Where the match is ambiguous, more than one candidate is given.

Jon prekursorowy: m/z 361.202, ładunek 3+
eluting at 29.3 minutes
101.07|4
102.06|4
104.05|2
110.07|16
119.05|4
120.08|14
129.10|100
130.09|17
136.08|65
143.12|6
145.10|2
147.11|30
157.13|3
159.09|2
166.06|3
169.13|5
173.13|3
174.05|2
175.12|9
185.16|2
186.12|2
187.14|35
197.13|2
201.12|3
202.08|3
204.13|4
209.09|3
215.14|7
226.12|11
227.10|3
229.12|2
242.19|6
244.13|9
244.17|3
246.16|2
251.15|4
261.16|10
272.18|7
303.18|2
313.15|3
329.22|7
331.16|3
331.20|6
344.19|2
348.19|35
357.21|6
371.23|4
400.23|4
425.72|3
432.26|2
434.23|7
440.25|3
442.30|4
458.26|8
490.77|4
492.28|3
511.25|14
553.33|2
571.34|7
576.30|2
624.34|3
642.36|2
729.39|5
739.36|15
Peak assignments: y1 (147.11) | y2 (261.16) | y3 (348.19) | y4 (511.25) | y5 (624.34) | y6 (739.36) | y7(2+) (434.23) | y8(2+) (490.77) | b2 (215.14) | b4 (458.26) | b5 (571.34) | y1-H2O (129.10) | y1-NH3 (130.09) | y2-NH3 (244.13) | y3-NH3 (331.16) | y7-NH3(2+) (425.72) | b2-H2O (197.13) | b4-H2O (440.25) | b5-H2O (553.33) | a2 (187.14) | internal DL-CO (201.12) | internal SN (202.08) | internal DL (229.12) | internal LK (242.19) | internal LKD (357.21) | imm. Y (136.08)
ID: TLKDLYSNK
Match probability: 99%
Calculated mass: 1080.5815 Da
Bond coverage: 8 of 8
Protein match: Cyclic AMP-dependent transcription factor ATF-1 (ATF1, P18846)
Position in protein: 261-269

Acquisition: The sample originates from Homo sapiens. Experimental condition: method: strong cation exchange fractionation; extract: strong cation exchange peptide fraction; fraction: SCX fraction X. Proteins were proteolysed with trypsin. Dissociation method: HCD.